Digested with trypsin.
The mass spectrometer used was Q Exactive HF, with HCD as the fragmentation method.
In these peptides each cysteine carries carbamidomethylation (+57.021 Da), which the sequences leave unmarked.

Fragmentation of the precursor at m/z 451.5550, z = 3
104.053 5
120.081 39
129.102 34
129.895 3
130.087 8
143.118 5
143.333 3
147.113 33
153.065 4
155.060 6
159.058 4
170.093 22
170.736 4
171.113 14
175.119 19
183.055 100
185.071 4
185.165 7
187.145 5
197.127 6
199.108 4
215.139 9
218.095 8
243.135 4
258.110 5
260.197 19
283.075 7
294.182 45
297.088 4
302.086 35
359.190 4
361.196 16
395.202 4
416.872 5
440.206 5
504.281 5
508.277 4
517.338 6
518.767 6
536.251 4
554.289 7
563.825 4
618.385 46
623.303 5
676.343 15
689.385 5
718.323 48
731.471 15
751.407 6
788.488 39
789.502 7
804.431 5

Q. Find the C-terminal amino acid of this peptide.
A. Lysine, written K.

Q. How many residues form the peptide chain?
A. 12 residues.

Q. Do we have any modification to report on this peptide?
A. None.

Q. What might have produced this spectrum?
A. NMADAVKDVDFK
Estimated confidence: 0.99

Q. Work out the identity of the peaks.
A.
104.053,immonium M
120.081,immonium F
129.102,y1-H2O
130.087,y1-NH3
147.113,y1
218.095,a2
258.110,internal ADA
294.182,y2
508.277,y4
518.767,y9++
554.289,y10++
623.303,y5
751.407,y6
Looks chimeric with: LGITSAVIK (2+), giving b2 171.113, y2 260.197, y5 517.338, y6 618.385, y7 731.471, y8 788.488